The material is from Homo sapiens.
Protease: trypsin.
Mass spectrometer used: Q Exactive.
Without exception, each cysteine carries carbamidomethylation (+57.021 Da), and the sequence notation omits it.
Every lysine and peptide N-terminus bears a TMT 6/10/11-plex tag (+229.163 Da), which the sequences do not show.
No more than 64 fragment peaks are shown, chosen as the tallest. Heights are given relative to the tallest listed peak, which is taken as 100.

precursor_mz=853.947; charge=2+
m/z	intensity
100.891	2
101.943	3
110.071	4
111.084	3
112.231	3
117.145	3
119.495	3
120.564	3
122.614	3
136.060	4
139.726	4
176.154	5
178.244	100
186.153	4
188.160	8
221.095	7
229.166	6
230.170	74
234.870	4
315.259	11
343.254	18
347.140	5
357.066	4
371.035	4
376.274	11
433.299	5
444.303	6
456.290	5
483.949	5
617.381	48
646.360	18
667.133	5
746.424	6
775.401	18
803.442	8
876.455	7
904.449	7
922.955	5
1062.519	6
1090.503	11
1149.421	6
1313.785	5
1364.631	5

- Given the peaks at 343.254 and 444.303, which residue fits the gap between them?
  Gap 101.049: threonine (T), residue mass 101.048.

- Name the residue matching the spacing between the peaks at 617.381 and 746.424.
  The separation is 129.043, consistent with glutamate (E) at residue mass 129.043.

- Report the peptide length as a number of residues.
  12 residues long.

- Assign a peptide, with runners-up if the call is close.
  LTSDEEGEPSGK
Confidence in the match: 99%

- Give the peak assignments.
  230.170 tag ion
315.259 a1
343.254 b1
376.274 y1
433.299 y2
444.303 b2
617.381 y4
646.360 b4
746.424 y5
775.401 b5
803.442 y6
876.455 a6
904.449 b6
1062.519 a8
1090.503 b8
1364.631 y11

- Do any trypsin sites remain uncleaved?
  No missed cleavages.